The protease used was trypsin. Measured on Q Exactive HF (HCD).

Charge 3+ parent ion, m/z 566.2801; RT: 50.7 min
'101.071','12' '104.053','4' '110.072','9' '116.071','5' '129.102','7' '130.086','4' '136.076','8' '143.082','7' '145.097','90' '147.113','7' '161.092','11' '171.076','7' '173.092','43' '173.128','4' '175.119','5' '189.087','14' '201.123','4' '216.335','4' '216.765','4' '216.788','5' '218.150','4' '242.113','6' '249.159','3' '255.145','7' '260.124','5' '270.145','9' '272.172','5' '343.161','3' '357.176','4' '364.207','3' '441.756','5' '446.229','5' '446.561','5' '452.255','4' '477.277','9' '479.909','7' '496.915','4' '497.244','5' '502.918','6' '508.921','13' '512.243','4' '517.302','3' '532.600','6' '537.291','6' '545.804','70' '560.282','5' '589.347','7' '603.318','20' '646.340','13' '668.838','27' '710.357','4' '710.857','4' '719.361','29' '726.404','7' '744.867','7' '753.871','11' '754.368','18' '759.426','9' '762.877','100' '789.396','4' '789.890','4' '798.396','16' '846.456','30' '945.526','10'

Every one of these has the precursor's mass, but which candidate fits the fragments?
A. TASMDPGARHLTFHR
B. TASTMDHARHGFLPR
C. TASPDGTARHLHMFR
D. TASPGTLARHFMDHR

It is B, TASTMDHARHGFLPR.

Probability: 0.99
Interpreted peaks:
  104.05 imm. M
  110.07 imm. H
  145.10 a2
  161.09 int(ST-CO)
  171.08 int(ST-H2O)
  173.09 b2
  175.12 y1
  189.09 int(ST)
  242.11 b3-H2O
  255.15 y2-NH3
  260.12 b3
  272.17 y2
  343.16 b4-H2O
  441.76 y7^2
  477.28 y8^2
  479.91 y12^3
  508.92 y13^3
  532.60 y14^3
  537.29 y9-NH3^2
  545.80 y9^2
  560.28 p-H2O^3
  589.35 y5
  603.32 y10^2
  668.84 y11^2
  710.36 y12-H2O^2
  710.86 y12-H2O^2 iso1
  719.36 y12^2
  726.40 y6
  753.87 y13-H2O^2
  754.37 y13-NH3^2
  762.88 y13^2
  789.40 y14-H2O^2
  789.89 y14-NH3^2
  798.40 y14^2